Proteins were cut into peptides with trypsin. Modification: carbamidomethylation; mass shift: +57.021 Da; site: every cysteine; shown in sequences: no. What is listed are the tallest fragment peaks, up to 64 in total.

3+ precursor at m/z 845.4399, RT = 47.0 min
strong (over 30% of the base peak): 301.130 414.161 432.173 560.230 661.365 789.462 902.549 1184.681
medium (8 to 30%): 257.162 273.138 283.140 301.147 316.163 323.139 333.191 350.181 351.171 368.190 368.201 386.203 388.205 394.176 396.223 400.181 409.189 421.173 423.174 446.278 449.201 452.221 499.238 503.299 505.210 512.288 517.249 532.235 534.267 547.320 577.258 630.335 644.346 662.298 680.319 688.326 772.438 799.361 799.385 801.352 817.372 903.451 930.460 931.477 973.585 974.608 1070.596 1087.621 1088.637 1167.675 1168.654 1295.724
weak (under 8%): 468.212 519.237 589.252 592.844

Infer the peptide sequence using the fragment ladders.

The neutral mass of the precursor (m/z 845.4399, 3+) is 2533.298 Da.

y ladder, starting at 19.018 for water plus a proton, read from the C-terminus:
y ion 333.191: +314.173 = a gap that may be K + W (this step gives no order)
y ion 446.278: +113.087 = L/I
y ion 547.320: +101.042 = T
y ion 661.365: +114.045 = N
y ion 789.462: +128.097 = K
y ion 902.549: +113.087 = L/I
y ion 973.585: +71.036 = A
y ion 1087.621: +114.036 = N
y ion 1184.681: +97.060 = P
From the last y ion up to MH+: 1349.62 = a gap, left open

For the b series, read from the N-terminus and start from a proton (1.007):
b2 301.130: +300.123 = a gap that may be H + Y, or N + W (this step gives no order)
b3 432.173: +131.043 = M
b4 560.230: +128.057 = Q
b5 688.326: +128.096 = K
b6 817.372: +129.046 = E
b7 930.460: +113.088 = L/I

b 930.460 plus y 1184.681 differs from the neutral mass plus two protons by 420.17 = a gap, left open

Sequence with mass gaps: [300.123 Da]MQKEL[420.17 Da]PNALKNTL[314.173 Da]. L stands for leucine or isoleucine, which have the same mass.

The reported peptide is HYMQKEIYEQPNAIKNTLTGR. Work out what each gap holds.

HY accounts for the 300.123 gap (calc. 300.122).
YEQ accounts for the 420.17 gap (calc. 420.164).
TGR accounts for the 314.173 gap (calc. 314.170).
Total: 2533.275 Da calculated, 2533.298 Da from the precursor.

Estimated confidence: high, 99%
Peak labels: 661.37 y6, 414.16 b3-H2O, 789.46 y7, 1184.68 y11, 301.13 b2, 432.17 b3, 902.55 y8, 560.23 b4, 799.36 b6-H2O, 283.14 internal PNA, 973.59 y9, 547.32 y5, 817.37 b6, 446.28 y4, 273.14 a2, 333.19 y3, 644.35 y6-NH3, 517.25 internal MQKE, 1087.62 y10, 772.44 y7-NH3, 688.33 b5, 423.17 internal YMQ, 388.21 internal MQK, 386.20 internal QKE, 532.24 a4, 930.46 b7, 400.18 b6-H2O++, 1070.60 y10-NH3, 257.16 internal QK, 316.16 y3-NH3, 421.17 internal YEQ, 409.19 b6++, 1295.72 y12-NH3, 592.84 y11++